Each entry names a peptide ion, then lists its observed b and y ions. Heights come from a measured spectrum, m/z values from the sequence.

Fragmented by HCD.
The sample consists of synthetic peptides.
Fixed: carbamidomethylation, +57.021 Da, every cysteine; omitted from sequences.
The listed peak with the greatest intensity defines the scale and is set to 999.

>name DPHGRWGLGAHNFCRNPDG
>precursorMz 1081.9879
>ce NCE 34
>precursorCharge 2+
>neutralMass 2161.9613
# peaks
    213.087/8 (b2)
    288.119/16 (y3)
    402.162/10 (y4)
    592.789/10 (b11²⁺)
    881.411/33 (b15²⁺)
    907.419/45 (y16²⁺)
    938.432/33 (b16²⁺)
    975.948/38 (y17²⁺)
    986.958/281 (b17²⁺)
    1024.474/999 (y18²⁺)
    1044.472/47 (b18²⁺)
    1116.464/12 (y9)

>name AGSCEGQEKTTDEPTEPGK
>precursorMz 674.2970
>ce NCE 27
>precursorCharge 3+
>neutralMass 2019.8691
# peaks
    129.066/329 (b2)
    147.113/200 (y1)
    216.098/200 (b3)
    301.187/953 (y3)
    314.669/346 (y6²⁺)
    601.799/207 (y11²⁺)
    628.330/664 (y6)
    632.759/258 (b12²⁺)
    757.373/185 (y7)
    758.860/999 (y14²⁺)
    823.381/937 (y15²⁺)
    872.400/465 (y8)
    903.397/591 (y16²⁺)
    946.913/344 (y17²⁺)
    947.389/494 (b9)
    973.447/300 (y9)
    975.423/501 (y18²⁺)

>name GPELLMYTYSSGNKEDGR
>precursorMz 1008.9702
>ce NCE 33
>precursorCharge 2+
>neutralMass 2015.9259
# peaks
    155.081/263 (b2)
    175.119/86 (y1)
    232.140/755 (y2)
    284.124/911 (b3)
    347.167/146 (y3)
    397.208/629 (b4)
    476.210/144 (y4)
    510.292/383 (b5)
    604.305/86 (y5)
    607.276/79 (y11²⁺)
    641.333/220 (b6)
    688.807/70 (y12²⁺)
    718.348/51 (y6)
    754.328/206 (y13²⁺)
    775.369/266 (y7)
    804.396/104 (b7)
    810.870/154 (y14²⁺)
    862.401/247 (y8)
    867.412/117 (y15²⁺)
    905.444/51 (b8)
    949.433/567 (y9)
    1112.497/631 (y10)
    1155.539/40 (b10)
    1213.544/948 (y11)
    1376.608/999 (y12)
    1507.648/903 (y13)
    1620.732/295 (y14)
    1785.800/54 (b16)

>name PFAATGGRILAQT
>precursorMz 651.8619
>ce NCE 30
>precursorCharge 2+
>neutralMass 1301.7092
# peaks
    120.066/42 (y1)
    245.128/999 (b2)
    248.124/125 (y2)
    316.166/883 (b3)
    319.161/53 (y3)
    379.701/34 (b8²⁺)
    387.203/326 (b4)
    432.245/12 (y4)
    436.243/61 (b9²⁺)
    488.250/77 (b5)
    492.785/91 (b10²⁺)
    528.303/113 (b11²⁺)
    545.272/10 (b6)
    592.333/206 (b12²⁺)
    701.430/15 (y6)
    758.452/90 (y7)
    815.473/447 (y8)
    871.478/54 (b9)
    916.521/586 (y9)
    984.562/148 (b10)
    987.558/521 (y10)
    1055.600/207 (b11)
    1058.595/915 (y11)
    1183.658/24 (b12)
    1205.664/220 (y12)

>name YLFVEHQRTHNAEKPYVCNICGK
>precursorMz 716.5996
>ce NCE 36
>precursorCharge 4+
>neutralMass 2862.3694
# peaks
    147.113/292 (y1)
    204.134/481 (y2)
    277.155/999 (b2)
    364.165/977 (y3)
    424.223/238 (b3)
    477.249/186 (y4)
    555.757/188 (y9²⁺)
    591.292/174 (y5)
    713.355/113 (b11²⁺)
    751.323/552 (y6)
    789.393/78 (b6)
    796.383/103 (b19³⁺)
    813.395/160 (b13²⁺)
    814.058/102 (y20³⁺)
    850.391/387 (y7)
    863.081/151 (y21³⁺)
    1013.454/205 (y8)
    1110.507/789 (y9)
    1350.660/115 (y22²⁺)

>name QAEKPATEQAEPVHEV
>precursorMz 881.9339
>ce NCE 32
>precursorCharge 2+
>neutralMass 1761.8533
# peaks
    200.103/296 (b2)
    247.129/24 (y2)
    329.146/497 (b3)
    384.188/989 (y3)
    457.241/44 (b4)
    483.256/42 (y4)
    527.762/28 (b10²⁺)
    580.309/697 (y5)
    592.283/37 (b11²⁺)
    653.817/69 (y12²⁺)
    709.352/151 (y6)
    717.865/141 (y13²⁺)
    758.873/106 (b14²⁺)
    780.389/85 (y7)
    782.386/56 (y14²⁺)
    823.394/123 (b15²⁺)
    855.421/151 (b8)
    908.447/54 (y8)
    1037.490/120 (y9)
    1054.516/43 (b10)
    1138.537/107 (y10)
    1183.559/126 (b11)
    1209.575/92 (y11)
    1306.627/999 (y12)
    1379.680/96 (b13)
    1434.722/60 (y13)
    1563.765/31 (y14)

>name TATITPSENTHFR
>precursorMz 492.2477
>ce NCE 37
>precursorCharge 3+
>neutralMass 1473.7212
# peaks
    173.092/733 (b2)
    175.119/226 (y1)
    230.127/42 (y3²⁺)
    274.140/177 (b3)
    280.651/38 (y4²⁺)
    322.187/273 (y2)
    337.672/33 (y5²⁺)
    387.224/15 (b4)
    402.193/32 (y6²⁺)
    445.709/241 (y7²⁺)
    459.246/264 (y3)
    488.271/7 (b5)
    494.236/999 (y8²⁺)
    544.760/209 (y9²⁺)
    560.294/230 (y4)
    674.337/418 (y5)
    803.379/320 (y6)
    890.411/846 (y7)
    987.464/756 (y8)
    1088.512/187 (y9)
    1201.596/4 (y10)

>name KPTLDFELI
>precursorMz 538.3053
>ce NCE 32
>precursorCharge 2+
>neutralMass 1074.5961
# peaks
    132.102/419 (y1)
    226.155/48 (b2)
    245.186/229 (y2)
    416.216/38 (b7²⁺)
    440.287/43 (b4)
    555.314/151 (b5)
    702.382/227 (b6)
    831.425/999 (b7)
    944.509/396 (b8)

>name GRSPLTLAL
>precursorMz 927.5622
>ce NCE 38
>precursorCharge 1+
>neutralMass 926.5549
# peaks
    132.102/20 (y1)
    203.139/152 (y2)
    214.130/999 (b2)
    301.162/801 (b3)
    316.223/37 (y3)
    417.271/38 (y4)
    511.299/101 (b5)
    612.346/155 (b6)
    627.408/98 (y6)
    725.430/214 (b7)
    796.468/320 (b8)
    870.541/55 (y8)

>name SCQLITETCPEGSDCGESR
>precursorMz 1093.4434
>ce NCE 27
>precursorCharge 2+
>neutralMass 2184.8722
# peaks
    248.070/107 (b2)
    262.151/101 (y2)
    376.129/418 (b3)
    448.215/92 (y4)
    489.213/935 (b4)
    602.297/342 (b5)
    608.246/198 (y5)
    703.344/116 (b6)
    723.273/145 (y6)
    810.305/48 (y7)
    832.387/109 (b7)
    867.326/257 (y8)
    933.435/122 (b8)
    1253.452/467 (y11)
    1354.500/527 (y12)
    1483.542/361 (y13)
    1584.590/999 (y14)
    1697.674/292 (y15)
    1810.758/63 (y16)

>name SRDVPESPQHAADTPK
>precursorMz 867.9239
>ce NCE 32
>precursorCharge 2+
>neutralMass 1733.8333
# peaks
    147.113/17 (y1)
    244.140/10 (b2)
    244.166/124 (y2)
    345.213/88 (y3)
    359.167/52 (b3)
    458.236/53 (b4)
    460.240/25 (y4)
    531.277/39 (y5)
    555.289/11 (b5)
    567.270/58 (b10²⁺)
    602.314/33 (y6)
    602.789/50 (b11²⁺)
    638.307/37 (b12²⁺)
    684.331/44 (b6)
    695.821/138 (b13²⁺)
    739.373/24 (y7)
    746.345/99 (b14²⁺)
    746.357/99 (y14²⁺)
    771.363/39 (b7)
    794.871/14 (b15²⁺)
    867.432/122 (y8)
    868.416/999 (b8)
    964.485/21 (y9)
    996.474/48 (b9)
    1051.517/21 (y10)
    1133.533/35 (b10)
    1204.571/27 (b11)
    1275.608/20 (b12)
    1277.612/33 (y12)
    1376.680/16 (y13)
    1390.635/109 (b13)
    1491.682/48 (b14)
    1491.707/48 (y14)